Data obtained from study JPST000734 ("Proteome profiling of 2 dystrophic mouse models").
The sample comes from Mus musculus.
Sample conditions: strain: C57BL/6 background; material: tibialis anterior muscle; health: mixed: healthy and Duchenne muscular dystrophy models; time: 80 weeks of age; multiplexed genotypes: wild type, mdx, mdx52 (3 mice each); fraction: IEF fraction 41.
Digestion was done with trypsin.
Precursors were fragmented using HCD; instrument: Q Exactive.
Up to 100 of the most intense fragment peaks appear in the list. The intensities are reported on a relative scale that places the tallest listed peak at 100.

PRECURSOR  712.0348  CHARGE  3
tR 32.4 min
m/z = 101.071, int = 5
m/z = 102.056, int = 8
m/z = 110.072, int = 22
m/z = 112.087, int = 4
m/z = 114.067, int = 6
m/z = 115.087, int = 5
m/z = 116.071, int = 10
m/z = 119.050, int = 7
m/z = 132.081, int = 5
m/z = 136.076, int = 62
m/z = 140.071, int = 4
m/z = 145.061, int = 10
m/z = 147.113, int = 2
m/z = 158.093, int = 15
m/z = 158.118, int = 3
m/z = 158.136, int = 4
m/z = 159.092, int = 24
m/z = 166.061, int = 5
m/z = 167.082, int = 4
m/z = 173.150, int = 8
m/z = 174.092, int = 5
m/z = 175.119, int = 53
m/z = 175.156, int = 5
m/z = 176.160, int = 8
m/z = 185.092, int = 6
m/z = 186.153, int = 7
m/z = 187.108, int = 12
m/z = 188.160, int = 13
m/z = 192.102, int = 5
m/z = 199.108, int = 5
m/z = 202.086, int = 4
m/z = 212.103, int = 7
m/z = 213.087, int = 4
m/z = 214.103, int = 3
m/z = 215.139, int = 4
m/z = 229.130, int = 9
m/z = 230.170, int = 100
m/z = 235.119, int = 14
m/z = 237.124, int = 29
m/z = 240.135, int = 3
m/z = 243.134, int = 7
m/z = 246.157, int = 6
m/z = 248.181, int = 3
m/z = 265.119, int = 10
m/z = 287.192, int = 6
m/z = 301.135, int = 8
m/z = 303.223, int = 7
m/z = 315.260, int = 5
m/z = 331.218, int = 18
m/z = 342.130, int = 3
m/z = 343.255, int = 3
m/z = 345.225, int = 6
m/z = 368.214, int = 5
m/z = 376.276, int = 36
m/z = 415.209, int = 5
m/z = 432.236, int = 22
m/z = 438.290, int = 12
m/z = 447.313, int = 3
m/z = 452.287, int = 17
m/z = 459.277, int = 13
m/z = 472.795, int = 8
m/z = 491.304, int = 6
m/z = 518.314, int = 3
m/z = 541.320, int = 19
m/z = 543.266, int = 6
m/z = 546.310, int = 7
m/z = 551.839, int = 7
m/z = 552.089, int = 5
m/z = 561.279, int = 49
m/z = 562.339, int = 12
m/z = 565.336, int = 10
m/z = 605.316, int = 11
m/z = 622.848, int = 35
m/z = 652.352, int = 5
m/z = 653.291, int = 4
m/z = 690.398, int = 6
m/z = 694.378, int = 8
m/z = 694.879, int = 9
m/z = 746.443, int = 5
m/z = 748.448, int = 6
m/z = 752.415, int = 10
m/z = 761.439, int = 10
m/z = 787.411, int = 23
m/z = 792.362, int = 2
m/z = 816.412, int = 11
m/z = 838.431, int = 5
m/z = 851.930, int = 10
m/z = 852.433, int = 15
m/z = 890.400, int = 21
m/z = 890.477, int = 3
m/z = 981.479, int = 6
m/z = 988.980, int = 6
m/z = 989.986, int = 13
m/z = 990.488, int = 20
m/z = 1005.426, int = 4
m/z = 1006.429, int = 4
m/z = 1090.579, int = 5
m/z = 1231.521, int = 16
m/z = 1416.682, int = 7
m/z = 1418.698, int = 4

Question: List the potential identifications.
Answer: [TMT6plex]-TQSK[TMT6plex]PEDE[Methyl]ADEWAR
Probability correct: 0.85
Not ruled out: something unlisted (prob. 0.15)

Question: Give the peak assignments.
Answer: 175.119 = y1+; 246.157 = y2+; 432.236 = y3+; 561.279 = y4+; 890.400 = y7+; 1005.426 = y8+; 1231.521 = y10+; 331.218 = b1+; 459.277 = b2+; 546.310 = b3+; 452.287 = b4++; 565.336 = b6++; 622.848 = b7++; 694.378 = b8++; 787.411 = b10++; 851.930 = b11++; 158.093 = y1-NH3+; 229.130 = y2-NH3+; 415.209 = y3-NH3+; 543.266 = y4-H2O+; 303.223 = a1+; 518.314 = a3+; 342.130 = int. PED; 101.071 = imm. Q; 102.056 = imm. E; 112.087 = imm. R-NH3; 159.092 = imm. W; 230.170 = whole tag; 694.879 = b8++ isotope; 852.433 = b11++ isotope; 1006.429 = y8+ isotope

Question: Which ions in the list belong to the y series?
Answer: y1, y2, y3, y4, y7, y8 and y10.